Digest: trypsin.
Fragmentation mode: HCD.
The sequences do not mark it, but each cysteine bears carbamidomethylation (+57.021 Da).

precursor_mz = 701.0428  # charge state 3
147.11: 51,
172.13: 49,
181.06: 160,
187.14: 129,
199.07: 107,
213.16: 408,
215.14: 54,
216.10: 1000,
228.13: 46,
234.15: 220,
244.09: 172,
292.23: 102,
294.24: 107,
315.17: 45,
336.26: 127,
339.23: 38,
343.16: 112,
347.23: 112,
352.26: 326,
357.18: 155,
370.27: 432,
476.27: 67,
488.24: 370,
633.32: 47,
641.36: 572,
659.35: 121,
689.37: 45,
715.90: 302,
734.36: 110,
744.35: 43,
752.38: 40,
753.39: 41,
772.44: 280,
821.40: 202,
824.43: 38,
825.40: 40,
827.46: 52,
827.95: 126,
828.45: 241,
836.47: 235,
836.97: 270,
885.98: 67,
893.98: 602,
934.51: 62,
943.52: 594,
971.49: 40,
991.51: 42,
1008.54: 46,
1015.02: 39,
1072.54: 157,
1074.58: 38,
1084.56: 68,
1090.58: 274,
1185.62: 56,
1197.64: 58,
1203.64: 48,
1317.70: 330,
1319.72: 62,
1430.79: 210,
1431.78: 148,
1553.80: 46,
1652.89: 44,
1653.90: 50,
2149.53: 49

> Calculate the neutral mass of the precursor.
2100.107 Da, found by subtracting 1.00728 from the m/z and multiplying the difference by 3.

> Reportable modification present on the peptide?
No modifications to list.

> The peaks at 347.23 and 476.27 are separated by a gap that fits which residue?
The gap is 129.04, which matches glutamate (E), residue mass 129.04.

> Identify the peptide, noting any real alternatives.
SQVDQLLNISLREEELSK, probability 99%

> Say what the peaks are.
147.11 -> y1, 199.07 -> b2-17, 216.10 -> b2, 228.13 -> internal-QV, 234.15 -> y2, 244.09 -> internal-DQ, 315.17 -> b3, 343.16 -> internal-QVD, 347.23 -> y3, 357.18 -> internal-DQL, 476.27 -> y4, 659.35 -> y11^2+, 715.90 -> y12^2+, 734.36 -> y6, 772.44 -> y13^2+, 827.46 -> y14-18^2+, 827.95 -> y14-17^2+, 828.45 -> y14-17^2+ isotope, 836.47 -> y14^2+, 836.97 -> y14^2+ isotope, 893.98 -> y15^2+, 934.51 -> b16^2+, 943.52 -> y16^2+, 1090.58 -> y9, 1203.64 -> y10, 1317.70 -> y11, 1430.79 -> y12, 1653.90 -> y14-18

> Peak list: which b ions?
b2, b3 and b16.

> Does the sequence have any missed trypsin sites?
1 found, after R12.

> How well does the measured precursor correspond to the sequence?
The error is +0.1 ppm relative to the theoretical m/z of 701.0427.